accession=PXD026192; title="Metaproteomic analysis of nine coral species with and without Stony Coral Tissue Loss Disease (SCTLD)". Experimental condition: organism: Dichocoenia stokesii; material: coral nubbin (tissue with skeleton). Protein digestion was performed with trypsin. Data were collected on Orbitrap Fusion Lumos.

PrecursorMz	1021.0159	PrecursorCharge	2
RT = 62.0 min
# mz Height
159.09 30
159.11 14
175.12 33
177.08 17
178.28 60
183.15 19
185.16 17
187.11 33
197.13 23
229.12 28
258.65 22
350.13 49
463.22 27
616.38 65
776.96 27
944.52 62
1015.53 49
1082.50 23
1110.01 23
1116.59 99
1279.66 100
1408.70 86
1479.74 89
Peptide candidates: {"VSFDLAEYTANVDAVGTLR": "90%"}
Mass error: +0.4 ppm; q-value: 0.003; Neutral mass: 2040.017 Da; Order taken from the database: V1-S2, F3-L5, T9-A10, N11-D13, A14-L18
Annotation:
- y1, 175.12
- b2, 187.11
- internal DL, 229.12
- internal SFD, 350.13
- internal SFDL, 463.22
- y6, 616.38
- y9, 944.52
- y11, 1116.59
- y12, 1279.66
- y13, 1408.70
- y14, 1479.74